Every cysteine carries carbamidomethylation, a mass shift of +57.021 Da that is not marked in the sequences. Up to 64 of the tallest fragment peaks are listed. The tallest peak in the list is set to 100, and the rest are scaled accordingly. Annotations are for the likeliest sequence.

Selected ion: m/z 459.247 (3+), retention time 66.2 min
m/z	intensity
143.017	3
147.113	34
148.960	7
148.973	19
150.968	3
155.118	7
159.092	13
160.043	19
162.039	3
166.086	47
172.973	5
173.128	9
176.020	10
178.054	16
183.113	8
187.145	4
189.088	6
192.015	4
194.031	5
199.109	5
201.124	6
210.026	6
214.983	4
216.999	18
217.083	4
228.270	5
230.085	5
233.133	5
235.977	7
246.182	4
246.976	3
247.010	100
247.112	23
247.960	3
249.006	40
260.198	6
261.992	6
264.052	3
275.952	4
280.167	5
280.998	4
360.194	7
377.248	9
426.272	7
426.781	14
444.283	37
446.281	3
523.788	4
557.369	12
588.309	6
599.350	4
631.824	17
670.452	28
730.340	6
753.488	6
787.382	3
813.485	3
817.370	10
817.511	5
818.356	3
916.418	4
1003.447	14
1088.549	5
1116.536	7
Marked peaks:
mz,ion
147.113,y1
260.198,y2
446.281,y3
523.788,y8 2+
588.309,y9 2+
631.824,y10 2+
201.124,b2
1116.536,b9
183.113,b2-H2O
173.128,a2
1088.549,a9
159.092,immonium W
Rank 1: LSESDRLEWLK
Confidence in the match: 0.50
Lower-ranked matches: LSESDRIEWLK (prob. 0.50)
The sequence fits with Ile and with Leu.
Precursor neutral mass: 1374.719 Da

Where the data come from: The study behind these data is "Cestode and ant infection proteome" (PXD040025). Species of origin: Temnothorax nylanderi. Protein cleavage by trypsin. The fragmentation method was HCD, and the measurements were made on Q Exactive HF.